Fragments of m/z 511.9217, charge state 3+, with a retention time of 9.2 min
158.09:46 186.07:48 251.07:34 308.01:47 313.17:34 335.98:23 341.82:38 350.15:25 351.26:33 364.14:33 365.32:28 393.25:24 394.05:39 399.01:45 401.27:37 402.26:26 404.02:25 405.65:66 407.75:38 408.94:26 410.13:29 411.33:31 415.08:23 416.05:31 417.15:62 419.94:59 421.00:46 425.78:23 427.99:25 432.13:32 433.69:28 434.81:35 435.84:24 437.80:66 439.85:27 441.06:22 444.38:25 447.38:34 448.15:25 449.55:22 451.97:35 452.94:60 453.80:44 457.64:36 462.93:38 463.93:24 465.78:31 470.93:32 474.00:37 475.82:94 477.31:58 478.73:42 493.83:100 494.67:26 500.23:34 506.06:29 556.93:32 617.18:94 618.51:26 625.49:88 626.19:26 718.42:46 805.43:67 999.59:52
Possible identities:
1. NAVHIGHSTGGGEAAR - 90%
Theoretical neutral mass: 1532.7444 Da
Precursor error: -0.7 ppm
Matched intensity: 21%
Bonds covered: 7 of 15
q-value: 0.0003
Precursor neutral mass: 1532.743 Da
Order not fixed by the main ion series: N1-A2, G6-H7, G10-R16
Peak identities:
158.09 46 a2+
186.07 48 b2+
251.07 34 ?
308.01 47 ?
313.17 34 ?
335.98 23 ?
341.82 38 ?
350.15 25 ?
351.26 33 ?
364.14 33 ?
365.32 28 ?
393.25 24 ?
394.05 39 ?
399.01 45 ?
401.27 37 ?
402.26 26 ?
404.02 25 ?
405.65 66 ?
407.75 38 ?
408.94 26 ?
410.13 29 ?
411.33 31 ?
415.08 23 ?
416.05 31 ?
417.15 62 ?
419.94 59 ?
421.00 46 ?
425.78 23 ?
427.99 25 ?
432.13 32 ?
433.69 28 ?
434.81 35 ?
435.84 24 ?
437.80 66 ?
439.85 27 ?
441.06 22 ?
444.38 25 ?
447.38 34 ?
448.15 25 ?
449.55 22 ?
451.97 35 ?
452.94 60 ?
453.80 44 ?
457.64 36 ?
462.93 38 ?
463.93 24 ?
465.78 31 ?
470.93 32 ?
474.00 37 ?
475.82 94 ?
477.31 58 ?
478.73 42 ?
493.83 100 ?
494.67 26 ?
500.23 34 y11++
506.06 29 precursor-H2O+++
556.93 32 y12++
617.18 94 y7+
618.51 26 ?
625.49 88 y13++
626.19 26 ?
718.42 46 y8+
805.43 67 y9+
999.59 52 y11+

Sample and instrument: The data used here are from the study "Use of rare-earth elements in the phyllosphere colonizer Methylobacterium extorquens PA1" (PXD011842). The origin of the sample is Methylorubrum extorquens PA1. Digestion of the proteins employed trypsin. How were the spectra acquired? On Orbitrap Fusion, using HCD. MS2 resolution: low (0.5 m/z tolerance).